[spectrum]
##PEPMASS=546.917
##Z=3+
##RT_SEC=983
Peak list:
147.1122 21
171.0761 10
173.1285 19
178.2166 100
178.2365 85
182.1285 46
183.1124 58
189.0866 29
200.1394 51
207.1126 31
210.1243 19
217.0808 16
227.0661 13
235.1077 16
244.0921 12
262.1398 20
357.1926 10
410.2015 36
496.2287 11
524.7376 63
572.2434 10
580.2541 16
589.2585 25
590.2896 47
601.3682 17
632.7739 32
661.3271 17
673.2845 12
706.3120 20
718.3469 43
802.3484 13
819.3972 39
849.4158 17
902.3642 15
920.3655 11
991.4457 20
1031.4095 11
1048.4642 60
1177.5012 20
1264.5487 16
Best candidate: QVFSEGGDTGNREDK - almost certain
Chemical formula: C66H103N21O28
Theoretical neutral mass: 1637.7281 Da
Intensity explained: 57%
Neutral mass: 1637.729 Da
Residues the ladder does not order: Q1-V2, G7-D8, N11-E13
Fragment annotation: y1 = 147.1122 | int(SE-CO) = 189.0866 | a2 = 200.1394 | int(FS-CO) = 207.1126 | b2-H2O = 210.1243 | int(SE) = 217.0808 | int(FS) = 235.1077 | int(EGG) = 244.0921 | y2 = 262.1398 | b3-H2O = 357.1926 | y7(2+) = 410.2015 | y9(2+) = 496.2287 | y10(2+) = 524.7376 | y11-H2O(2+) = 580.2541 | y11(2+) = 589.2585 | y12(2+) = 632.7739 | y5 = 661.3271 | y13(2+) = 706.3120 | y6 = 718.3469 | y7 = 819.3972 | y9 = 991.4457 | y10 = 1048.4642 | y11 = 1177.5012 | y12 = 1264.5487

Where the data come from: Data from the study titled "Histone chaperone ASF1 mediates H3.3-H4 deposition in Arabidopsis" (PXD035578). The sample material stems from Arabidopsis thaliana. Sample details: strain: Col-0; method: IP-MS, 140 min gradient, Orbitrap. The proteins underwent trypsin digestion. Peptide fragmentation: HCD.